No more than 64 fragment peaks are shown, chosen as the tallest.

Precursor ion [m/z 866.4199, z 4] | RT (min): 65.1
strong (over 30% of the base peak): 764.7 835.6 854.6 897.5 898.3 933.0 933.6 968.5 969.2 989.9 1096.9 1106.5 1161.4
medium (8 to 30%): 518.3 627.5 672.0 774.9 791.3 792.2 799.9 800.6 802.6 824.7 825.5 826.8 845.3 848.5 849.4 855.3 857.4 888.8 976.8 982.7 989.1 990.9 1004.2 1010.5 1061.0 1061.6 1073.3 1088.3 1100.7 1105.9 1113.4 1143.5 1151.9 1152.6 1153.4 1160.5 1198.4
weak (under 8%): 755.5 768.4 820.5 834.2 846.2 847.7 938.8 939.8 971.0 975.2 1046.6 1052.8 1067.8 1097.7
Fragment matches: 820.5 = y7+; 897.5 = y17++; 933.0 = y18++ +A; 968.5 = y19++ +A; 1004.2 = y20++ +A; 1096.9 = y22++ +AN; 518.3 = b4+; 1113.4 = b10+; 835.6 = b17++; 755.5 = b7-H2O+; 975.2 = b20-H2O++; 1061.0 = y21++ or b22-H2O++
Peptide call: EFIQPASQLVSAANAAAPTVGDQAASM(+15.99)NM(+15.99)NQAVK - fairly confident
Molecular formula: C145H236N42O52S2
Precursor mass error: -1.4 ppm
Intensity explained: 32%
Bonds covered: 8 of 33
Observed mass: 3461.650 Da
Order not fixed by the main ion series: E1-Q4, P5-V10, S11-A12, A13-N14, P18-M27, N28-K34

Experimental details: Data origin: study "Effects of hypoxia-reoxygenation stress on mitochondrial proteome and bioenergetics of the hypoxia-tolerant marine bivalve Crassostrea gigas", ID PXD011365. The biological material was derived from Magallana gigas. Conditions of this sample: material: gill mitochondria. Protease for the digest: trypsin. Fragmentation: CID. Expect fragment mass errors of up to 0.5 m/z.